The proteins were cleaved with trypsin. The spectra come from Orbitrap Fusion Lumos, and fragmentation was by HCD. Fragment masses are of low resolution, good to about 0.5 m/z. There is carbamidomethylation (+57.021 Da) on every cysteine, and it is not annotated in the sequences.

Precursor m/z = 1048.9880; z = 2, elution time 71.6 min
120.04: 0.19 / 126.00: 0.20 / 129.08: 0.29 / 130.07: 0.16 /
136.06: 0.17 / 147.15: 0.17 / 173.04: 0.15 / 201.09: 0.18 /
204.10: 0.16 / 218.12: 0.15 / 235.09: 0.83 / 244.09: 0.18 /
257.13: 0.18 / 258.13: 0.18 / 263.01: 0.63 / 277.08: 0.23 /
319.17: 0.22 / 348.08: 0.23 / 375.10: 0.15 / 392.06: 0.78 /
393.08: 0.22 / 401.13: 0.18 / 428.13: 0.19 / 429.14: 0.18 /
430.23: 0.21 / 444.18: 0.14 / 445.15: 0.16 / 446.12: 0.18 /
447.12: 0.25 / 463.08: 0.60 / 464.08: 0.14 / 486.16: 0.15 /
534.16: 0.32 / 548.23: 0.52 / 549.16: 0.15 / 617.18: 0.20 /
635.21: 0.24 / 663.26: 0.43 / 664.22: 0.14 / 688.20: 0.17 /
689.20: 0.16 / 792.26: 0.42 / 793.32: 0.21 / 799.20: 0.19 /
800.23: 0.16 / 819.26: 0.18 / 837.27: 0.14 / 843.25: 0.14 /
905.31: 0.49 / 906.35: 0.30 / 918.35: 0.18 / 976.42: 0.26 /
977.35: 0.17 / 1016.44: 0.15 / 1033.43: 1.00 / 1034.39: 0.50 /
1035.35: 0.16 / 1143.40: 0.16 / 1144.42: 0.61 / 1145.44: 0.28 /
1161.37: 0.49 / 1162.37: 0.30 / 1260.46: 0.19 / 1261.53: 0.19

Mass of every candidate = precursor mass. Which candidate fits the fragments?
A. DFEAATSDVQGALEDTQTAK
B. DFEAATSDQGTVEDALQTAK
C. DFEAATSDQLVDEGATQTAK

DFEAATSDVQGALEDTQTAK, option A. Ion matches (b and y): 20 for A, 13 for B and 14 for C.

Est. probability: 99%
Assigned peaks:
m/z 147.15: y1
m/z 218.12: y2
m/z 319.17: y3
m/z 447.12: y4
m/z 548.23: y5
m/z 663.26: y6
m/z 792.26: y7
m/z 905.31: y8
m/z 976.42: y9
m/z 1033.43: y10
m/z 1161.37: y11
m/z 1260.46: y12
m/z 688.20: y13^2
m/z 263.01: b2
m/z 392.06: b3
m/z 463.08: b4
m/z 534.16: b5
m/z 635.21: b6
m/z 837.27: b8
m/z 129.08: y1-H2O
m/z 201.09: y2-NH3
m/z 430.23: y4-NH3
m/z 1016.44: y10-NH3
m/z 1144.42: y11-NH3
m/z 445.15: b4-H2O
m/z 617.18: b6-H2O
m/z 819.26: b8-H2O
m/z 918.35: b9-H2O
m/z 235.09: a2
m/z 120.04: imm F
m/z 393.08: b3 M+1
m/z 464.08: b4 M+1
m/z 549.16: y5 M+1
m/z 664.22: y6 M+1
m/z 793.32: y7 M+1
m/z 906.35: y8 M+1
m/z 977.35: y9 M+1
m/z 1034.39: y10 M+1
m/z 1145.44: y11-NH3 M+1
m/z 1162.37: y11 M+1
m/z 1261.53: y12 M+1